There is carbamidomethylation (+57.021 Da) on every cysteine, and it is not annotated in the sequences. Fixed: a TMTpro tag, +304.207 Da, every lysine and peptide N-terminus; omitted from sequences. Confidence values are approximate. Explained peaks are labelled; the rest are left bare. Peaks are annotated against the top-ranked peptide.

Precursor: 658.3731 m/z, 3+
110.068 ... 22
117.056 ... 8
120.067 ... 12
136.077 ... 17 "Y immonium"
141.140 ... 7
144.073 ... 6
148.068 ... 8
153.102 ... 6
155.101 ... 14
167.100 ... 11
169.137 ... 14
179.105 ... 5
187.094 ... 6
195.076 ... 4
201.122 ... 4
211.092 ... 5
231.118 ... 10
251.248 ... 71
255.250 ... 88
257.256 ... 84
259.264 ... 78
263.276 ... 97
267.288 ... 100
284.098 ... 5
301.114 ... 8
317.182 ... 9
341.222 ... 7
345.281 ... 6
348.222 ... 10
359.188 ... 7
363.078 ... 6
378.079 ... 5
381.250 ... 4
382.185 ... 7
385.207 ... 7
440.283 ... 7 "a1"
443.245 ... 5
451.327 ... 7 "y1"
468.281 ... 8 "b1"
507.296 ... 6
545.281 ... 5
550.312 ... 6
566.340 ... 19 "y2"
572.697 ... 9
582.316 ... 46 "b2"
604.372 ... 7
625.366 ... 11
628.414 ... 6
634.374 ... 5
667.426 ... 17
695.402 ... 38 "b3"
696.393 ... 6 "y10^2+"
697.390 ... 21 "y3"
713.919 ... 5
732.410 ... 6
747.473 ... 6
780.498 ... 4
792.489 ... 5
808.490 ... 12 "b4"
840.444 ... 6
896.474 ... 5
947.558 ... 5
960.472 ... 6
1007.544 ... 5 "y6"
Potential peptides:
#1 YNILGTNT(-h2o)IMDK (prob. 60%)
#2 YNILGT(-h2o)NTIMDK (prob. 25%)
Precursor neutral mass: 1972.097 Da

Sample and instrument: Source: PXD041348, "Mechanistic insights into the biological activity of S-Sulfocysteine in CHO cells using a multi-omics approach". The origin of the sample is Cricetulus griseus. Experimental condition: run type: fraction series; strain: CHO-K1 GS; material: cells; extract: tryptic peptides, high pH reversed-phase fraction; fraction: fraction 3. Enzyme used for proteolysis: trypsin. Note that the instrument was timsTOF Pro.